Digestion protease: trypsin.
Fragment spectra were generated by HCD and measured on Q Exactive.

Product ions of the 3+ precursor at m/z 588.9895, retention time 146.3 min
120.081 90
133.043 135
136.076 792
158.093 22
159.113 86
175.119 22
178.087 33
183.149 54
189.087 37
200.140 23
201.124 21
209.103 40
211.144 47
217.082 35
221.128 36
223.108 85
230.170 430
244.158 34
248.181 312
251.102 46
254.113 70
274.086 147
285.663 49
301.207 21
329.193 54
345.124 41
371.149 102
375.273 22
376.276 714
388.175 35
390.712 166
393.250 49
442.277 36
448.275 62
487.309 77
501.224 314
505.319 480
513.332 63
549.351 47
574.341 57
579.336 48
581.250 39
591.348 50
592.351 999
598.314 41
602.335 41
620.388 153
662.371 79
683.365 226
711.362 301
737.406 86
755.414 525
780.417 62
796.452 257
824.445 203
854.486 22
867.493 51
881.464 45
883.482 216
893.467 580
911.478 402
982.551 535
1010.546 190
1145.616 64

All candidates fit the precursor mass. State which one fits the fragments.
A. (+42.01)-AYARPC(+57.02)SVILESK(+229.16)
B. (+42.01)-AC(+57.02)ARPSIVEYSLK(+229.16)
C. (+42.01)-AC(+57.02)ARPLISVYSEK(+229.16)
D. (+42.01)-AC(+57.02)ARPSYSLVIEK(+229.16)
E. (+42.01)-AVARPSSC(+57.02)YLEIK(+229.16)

Best fit: C
b and y ions matched: 2 for A, 4 for B, 12 for C, 5 for D and 1 for E.

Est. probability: 99%
Labelled peaks:
133.043 → immonium C(cam)
136.076 → immonium Y
183.149 → int PL-CO
189.087 → int SE-CO
201.124 → int IS
211.144 → int PL
217.082 → int SE
223.108 → int YS-CO
230.170 → cleaved tag
244.158 → y_2-H2O 2+
251.102 → int YS
274.086 → b_2
345.124 → b_3
376.276 → y_1
388.175 → int C(+57.02)AR
487.309 → y_2-H2O
501.224 → b_4
505.319 → y_2
574.341 → y_3-H2O
581.250 → b_5-NH3
592.351 → y_3
683.365 → a_6
711.362 → b_6
737.406 → y_4-H2O
755.414 → y_4
796.452 → a_7
824.445 → b_7
854.486 → y_5
883.482 → a_8
893.467 → b_8-H2O
911.478 → b_8
982.551 → a_9
1010.546 → b_9